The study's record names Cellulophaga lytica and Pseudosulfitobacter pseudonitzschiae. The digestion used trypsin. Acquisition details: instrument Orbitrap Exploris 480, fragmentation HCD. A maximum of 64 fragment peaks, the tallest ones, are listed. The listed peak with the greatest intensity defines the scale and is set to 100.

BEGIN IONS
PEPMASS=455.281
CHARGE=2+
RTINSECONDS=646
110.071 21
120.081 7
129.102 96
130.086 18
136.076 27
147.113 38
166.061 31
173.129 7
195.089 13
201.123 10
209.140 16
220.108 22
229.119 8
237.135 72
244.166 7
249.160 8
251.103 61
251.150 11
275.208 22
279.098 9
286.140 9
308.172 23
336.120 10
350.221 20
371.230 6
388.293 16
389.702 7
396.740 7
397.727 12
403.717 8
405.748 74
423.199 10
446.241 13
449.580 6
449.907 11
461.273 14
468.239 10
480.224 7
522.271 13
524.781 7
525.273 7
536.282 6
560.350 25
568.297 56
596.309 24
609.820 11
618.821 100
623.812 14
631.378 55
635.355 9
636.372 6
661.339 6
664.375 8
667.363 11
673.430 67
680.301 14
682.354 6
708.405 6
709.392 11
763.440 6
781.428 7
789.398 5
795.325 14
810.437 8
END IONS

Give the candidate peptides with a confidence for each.
VHLGDLKK
Est. probability: 99%

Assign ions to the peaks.
147.113 [y1], 275.208 [y2], 388.293 [y3], 560.350 [y5], 673.430 [y6], 405.748 [y7 2+], 237.135 [b2], 350.221 [b3], 522.271 [b5], 635.355 [b6], 763.440 [b7], 129.102 [y1-H2O], 130.086 [y1-NH3], 396.740 [y7-H2O 2+], 209.140 [a2], 286.140 [int. LGD], 308.172 [int. HLG], 423.199 [int. HLGD], 110.071 [immonium H]

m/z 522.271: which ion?
Ion b5 is the peak at m/z 522.271: the first 5 residues (VHLGD), charge 1+.

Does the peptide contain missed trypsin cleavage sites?
The enzyme failed to cut after K7, giving a count of 1.

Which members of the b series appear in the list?
b2, b3, b5, b6 and b7.